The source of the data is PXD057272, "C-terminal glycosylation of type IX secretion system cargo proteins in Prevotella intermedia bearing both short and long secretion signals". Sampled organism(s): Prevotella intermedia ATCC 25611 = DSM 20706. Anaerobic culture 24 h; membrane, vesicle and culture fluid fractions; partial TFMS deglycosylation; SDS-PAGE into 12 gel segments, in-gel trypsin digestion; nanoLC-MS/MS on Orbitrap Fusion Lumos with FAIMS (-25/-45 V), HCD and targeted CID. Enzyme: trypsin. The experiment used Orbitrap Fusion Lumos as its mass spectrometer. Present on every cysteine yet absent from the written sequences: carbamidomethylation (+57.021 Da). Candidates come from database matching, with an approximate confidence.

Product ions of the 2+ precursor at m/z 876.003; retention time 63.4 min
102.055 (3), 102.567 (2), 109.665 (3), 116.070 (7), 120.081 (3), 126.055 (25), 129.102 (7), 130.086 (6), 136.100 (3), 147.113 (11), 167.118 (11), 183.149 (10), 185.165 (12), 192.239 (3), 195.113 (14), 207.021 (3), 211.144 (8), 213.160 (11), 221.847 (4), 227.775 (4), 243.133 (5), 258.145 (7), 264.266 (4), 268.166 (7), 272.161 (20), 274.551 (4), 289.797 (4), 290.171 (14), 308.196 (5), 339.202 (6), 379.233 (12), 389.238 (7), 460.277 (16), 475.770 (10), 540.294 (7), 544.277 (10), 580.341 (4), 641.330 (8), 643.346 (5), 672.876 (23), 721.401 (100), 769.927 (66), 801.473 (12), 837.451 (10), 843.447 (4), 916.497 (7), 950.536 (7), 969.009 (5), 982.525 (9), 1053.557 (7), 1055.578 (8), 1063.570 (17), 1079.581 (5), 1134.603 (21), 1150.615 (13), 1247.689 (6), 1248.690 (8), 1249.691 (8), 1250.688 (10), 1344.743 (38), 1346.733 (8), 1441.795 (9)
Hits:
#1 LVPPPLAFDVLEAVE(+14.02)K (0.90)
Formula: C84H135N17O23
Calculated monoisotopic mass: 1749.9917 Da
Protein match: Fructose-1,6-bisphosphate aldolase, class II (fba, A0A2A6ECV4)
Residues: 210-225
Measured neutral mass: 1749.991 Da
Residues the ladder does not order: L1-V2, V10-E12
Ion assignments:
102.055 3 imm(E)
102.567 2 n/a
109.665 3 n/a
116.070 7 n/a
120.081 3 imm(F)
126.055 25 n/a
129.102 7 y1-H2O
130.086 6 y1-NH3
136.100 3 n/a
147.113 11 y1
167.118 11 int PP-CO
183.149 10 int PL-CO
185.165 12 a2
192.239 3 n/a
195.113 14 int PP
207.021 3 n/a
211.144 8 int PL
213.160 11 b2
221.847 4 n/a
227.775 4 n/a
243.133 5 int LE
258.145 7 n/a
264.266 4 n/a
268.166 7 n/a
272.161 20 y2-H2O
274.551 4 n/a
289.797 4 n/a
290.171 14 y2
308.196 5 int PPL
339.202 6 n/a
379.233 12 int PPLA
389.238 7 y3
460.277 16 y4
475.770 10 n/a
540.294 7 n/a
544.277 10 int PLAFD
580.341 4 n/a
641.330 8 int PPLAFD
643.346 5 int PLAFDV
672.876 23 y12++
721.401 100 y13++
769.927 66 y14++
801.473 12 y7
837.451 10 n/a
843.447 4 n/a
916.497 7 y8
950.536 7 b9
969.009 5 n/a
982.525 9 n/a
1053.557 7 n/a
1055.578 8 n/a
1063.570 17 y9
1079.581 5 n/a
1134.603 21 y10
1150.615 13 n/a
1247.689 6 y11
1248.690 8 y11 M+1
1249.691 8 y11 M+2
1250.688 10 y11 M+3
1344.743 38 y12
1346.733 8 n/a
1441.795 9 y13